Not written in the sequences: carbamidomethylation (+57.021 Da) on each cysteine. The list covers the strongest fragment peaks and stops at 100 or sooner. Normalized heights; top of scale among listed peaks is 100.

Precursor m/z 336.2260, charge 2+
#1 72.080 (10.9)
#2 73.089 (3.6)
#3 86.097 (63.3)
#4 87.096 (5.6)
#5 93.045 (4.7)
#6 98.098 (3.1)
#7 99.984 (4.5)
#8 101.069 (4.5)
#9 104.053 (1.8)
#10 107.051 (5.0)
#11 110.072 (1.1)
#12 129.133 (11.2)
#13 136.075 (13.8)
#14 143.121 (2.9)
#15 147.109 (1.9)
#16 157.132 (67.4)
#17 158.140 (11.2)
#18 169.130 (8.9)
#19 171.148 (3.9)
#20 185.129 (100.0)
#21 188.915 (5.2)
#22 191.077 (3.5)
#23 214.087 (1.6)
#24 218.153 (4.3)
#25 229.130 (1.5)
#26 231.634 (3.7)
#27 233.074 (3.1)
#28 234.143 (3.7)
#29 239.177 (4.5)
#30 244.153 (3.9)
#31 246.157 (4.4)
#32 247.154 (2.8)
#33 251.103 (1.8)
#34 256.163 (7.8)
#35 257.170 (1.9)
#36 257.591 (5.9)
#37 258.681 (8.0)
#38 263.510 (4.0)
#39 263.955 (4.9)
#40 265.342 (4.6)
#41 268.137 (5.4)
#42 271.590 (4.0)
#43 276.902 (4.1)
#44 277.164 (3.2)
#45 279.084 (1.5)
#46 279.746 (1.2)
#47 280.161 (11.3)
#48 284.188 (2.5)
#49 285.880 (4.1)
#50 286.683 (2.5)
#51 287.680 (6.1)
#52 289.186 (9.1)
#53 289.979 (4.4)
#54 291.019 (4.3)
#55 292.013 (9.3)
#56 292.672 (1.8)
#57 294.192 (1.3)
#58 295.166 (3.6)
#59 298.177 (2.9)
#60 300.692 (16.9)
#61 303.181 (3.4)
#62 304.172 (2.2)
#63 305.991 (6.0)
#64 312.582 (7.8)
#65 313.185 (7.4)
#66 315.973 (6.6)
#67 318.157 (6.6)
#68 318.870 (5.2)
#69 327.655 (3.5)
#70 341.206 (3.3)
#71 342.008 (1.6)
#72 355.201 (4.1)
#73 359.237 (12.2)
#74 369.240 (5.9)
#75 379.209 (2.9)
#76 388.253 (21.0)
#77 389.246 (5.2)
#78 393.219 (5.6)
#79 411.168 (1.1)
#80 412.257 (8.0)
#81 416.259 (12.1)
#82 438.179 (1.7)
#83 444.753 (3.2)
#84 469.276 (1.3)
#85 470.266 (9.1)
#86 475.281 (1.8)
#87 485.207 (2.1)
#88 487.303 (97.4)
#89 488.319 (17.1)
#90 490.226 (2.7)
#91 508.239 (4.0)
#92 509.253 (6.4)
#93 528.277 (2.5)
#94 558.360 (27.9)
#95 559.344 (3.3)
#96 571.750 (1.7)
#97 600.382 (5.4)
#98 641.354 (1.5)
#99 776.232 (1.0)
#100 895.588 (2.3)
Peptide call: LAVVAAK (confidence 0.95)
Backbone bonds with an ion: 5 of 6
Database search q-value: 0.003
Source protein: Phosphodiesterase (HFX_1589, I3R4Y5)
Organism: Haloferax mediterranei
Labelled peaks:
218.153  y2
289.186  y3
388.253  y4
558.360  y6
185.129  b2
157.132  a2
72.080  immonium V
86.097  immonium L/I

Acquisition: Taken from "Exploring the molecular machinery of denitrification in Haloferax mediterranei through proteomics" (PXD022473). This one is from Haloferax mediterranei ATCC 33500. Recorded for this sample: strain: R-4 (ATCC 33500); material: membrane fraction (detergent micelles); genotype: wild type; treatment: anaerobic with 50 mM nitrate (denitrifying); time: 6 days anaerobic incubation; medium: 20% salt water with 0.5% yeast extract; extract: Triton X-100 solubilised membrane proteins; method: reversed-phase peptide LC, positive ESI QTOF, Auto MS/MS. The peptides result from digestion with trypsin. Peptides were fragmented with CID.